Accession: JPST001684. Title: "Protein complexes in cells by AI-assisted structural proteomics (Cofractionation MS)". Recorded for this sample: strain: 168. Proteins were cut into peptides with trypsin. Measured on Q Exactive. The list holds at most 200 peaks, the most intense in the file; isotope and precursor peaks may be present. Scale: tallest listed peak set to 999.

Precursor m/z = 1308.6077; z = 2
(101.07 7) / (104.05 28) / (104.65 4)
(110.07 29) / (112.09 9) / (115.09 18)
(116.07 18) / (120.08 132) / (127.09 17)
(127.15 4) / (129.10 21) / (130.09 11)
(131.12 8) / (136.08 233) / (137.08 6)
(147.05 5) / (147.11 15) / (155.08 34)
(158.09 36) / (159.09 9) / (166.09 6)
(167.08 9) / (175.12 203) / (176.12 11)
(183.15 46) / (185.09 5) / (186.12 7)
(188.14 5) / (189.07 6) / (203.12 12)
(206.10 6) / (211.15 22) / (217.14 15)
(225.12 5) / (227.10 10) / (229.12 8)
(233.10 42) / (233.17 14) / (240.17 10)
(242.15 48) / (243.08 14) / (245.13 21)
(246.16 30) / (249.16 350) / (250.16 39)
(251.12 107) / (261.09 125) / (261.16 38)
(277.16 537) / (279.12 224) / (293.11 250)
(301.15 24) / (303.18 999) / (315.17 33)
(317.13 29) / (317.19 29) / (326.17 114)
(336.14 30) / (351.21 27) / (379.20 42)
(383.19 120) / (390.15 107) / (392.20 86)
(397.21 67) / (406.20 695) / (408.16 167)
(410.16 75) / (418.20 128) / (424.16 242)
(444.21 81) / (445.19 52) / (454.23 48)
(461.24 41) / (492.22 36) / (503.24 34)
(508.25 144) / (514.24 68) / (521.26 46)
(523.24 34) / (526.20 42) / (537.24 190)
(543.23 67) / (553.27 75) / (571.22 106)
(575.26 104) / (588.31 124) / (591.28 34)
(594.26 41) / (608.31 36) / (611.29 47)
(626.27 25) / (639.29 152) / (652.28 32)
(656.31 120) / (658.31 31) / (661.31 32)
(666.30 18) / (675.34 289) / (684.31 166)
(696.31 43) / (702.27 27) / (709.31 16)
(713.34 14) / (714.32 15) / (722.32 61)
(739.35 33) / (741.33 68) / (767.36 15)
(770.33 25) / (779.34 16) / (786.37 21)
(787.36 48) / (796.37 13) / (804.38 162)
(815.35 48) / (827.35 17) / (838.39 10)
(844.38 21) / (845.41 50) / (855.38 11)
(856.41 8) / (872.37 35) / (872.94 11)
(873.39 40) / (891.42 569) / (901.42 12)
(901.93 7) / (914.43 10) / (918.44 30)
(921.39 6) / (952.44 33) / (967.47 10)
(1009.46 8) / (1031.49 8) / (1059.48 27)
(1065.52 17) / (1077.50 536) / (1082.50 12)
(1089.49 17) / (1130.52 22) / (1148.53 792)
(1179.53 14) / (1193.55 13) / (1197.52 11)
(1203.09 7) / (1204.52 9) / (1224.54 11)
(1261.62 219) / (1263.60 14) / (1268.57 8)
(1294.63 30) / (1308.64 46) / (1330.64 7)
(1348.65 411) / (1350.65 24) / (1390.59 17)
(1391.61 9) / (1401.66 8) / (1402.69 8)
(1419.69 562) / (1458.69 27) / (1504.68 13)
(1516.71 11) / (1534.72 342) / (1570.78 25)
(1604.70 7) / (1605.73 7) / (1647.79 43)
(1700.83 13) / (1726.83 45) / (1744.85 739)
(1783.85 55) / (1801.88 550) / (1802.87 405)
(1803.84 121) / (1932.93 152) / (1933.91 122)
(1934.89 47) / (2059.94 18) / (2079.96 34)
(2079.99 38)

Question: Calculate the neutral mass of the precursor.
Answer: Evaluating 2 × (m/z − 1.00728) gives 2615.201 Da.

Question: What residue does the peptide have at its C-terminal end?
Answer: Arginine (R).

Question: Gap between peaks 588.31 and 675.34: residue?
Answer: The residue mass of serine (S) is 87.03, which matches the gap of 87.03.

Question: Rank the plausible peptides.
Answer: LYEMFMGPLDASIAWSESGLDGAR
ID confidence: 0.99

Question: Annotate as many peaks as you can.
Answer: y1 175.12, y2 246.16, y3 303.18, y4 418.20, y6 588.31, y7 675.34, y8 804.38, y9 891.42, y10 1077.50, y11 1148.53, y12 1261.62, y13 1348.65, y14 1419.69, y15 1534.72, y17 1744.85, y17++ 872.94, y18 1801.88, y19 1932.93, y20 2079.99, b2 277.16, b3 406.20, b4 537.24, b5 684.31, b6 815.35, b7 872.37, b9 1082.50, b10 1197.52, b11 1268.57, y1-NH3 158.09, y8-H2O 786.37, y8-NH3 787.36, y10-H2O 1059.48, y11-H2O 1130.52, y13-H2O 1330.64, y15-H2O 1516.71, y17-H2O 1726.83, y20-H2O++ 1031.49, b5-H2O 666.30, b10-H2O 1179.53, a2 249.16, a5 656.31, a7 844.38, int GP-CO 127.09, int GP 155.08, int PL-CO 183.15, int MG 189.07, int PL 211.15, int LD 229.12, int EM-CO 233.10, int EM-H2O 243.08, int MF-CO 251.12, int EM 261.09, int MF 279.12, int YE 293.11, int PLD 326.17, int FMG 336.14, int GPLD 383.19, int EMF-H2O 390.15, int PLDA 397.21, int EMF 408.16, int MFM 410.16, int YEM 424.16, int YEMF 571.22, imm M 104.05, imm R-NH3 112.09, imm F 120.08, imm Y 136.08, imm W 159.09, imm Y 13C 137.08, y1 13C 176.12, a2 13C 250.16

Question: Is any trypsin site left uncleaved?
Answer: Count: 0.

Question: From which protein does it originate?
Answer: Leucine--tRNA ligase (leuS, P36430), residues 601 to 624.